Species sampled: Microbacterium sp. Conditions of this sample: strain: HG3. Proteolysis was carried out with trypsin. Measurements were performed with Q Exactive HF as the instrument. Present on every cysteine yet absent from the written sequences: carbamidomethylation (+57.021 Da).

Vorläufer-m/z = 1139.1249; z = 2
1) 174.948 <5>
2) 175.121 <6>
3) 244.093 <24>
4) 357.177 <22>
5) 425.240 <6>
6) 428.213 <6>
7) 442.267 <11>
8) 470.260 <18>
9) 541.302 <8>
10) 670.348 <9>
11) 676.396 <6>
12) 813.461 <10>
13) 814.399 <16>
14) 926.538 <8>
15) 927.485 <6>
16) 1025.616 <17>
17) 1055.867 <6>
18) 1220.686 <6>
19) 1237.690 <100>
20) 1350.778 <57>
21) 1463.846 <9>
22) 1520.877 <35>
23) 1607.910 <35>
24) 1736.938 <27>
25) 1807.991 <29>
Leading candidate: GGELLAESGILPDVLHTSLLSR [50%]; GGELLAESGLLPDVLHTSLLSR [50%]
Measured neutral mass: 2276.235 Da
Annotation (first sequence):
175.121 y1
676.396 y6
813.461 y7
926.538 y8
1025.616 y9
1237.690 y11
1350.778 y12
1463.846 y13
1520.877 y14
1607.910 y15
1736.938 y16
1807.991 y17
244.093 b3
357.177 b4
470.260 b5
541.302 b6
670.348 b7
814.399 b9
927.485 b10
1220.686 y11-NH3
442.267 a5
425.240 internal-LPDV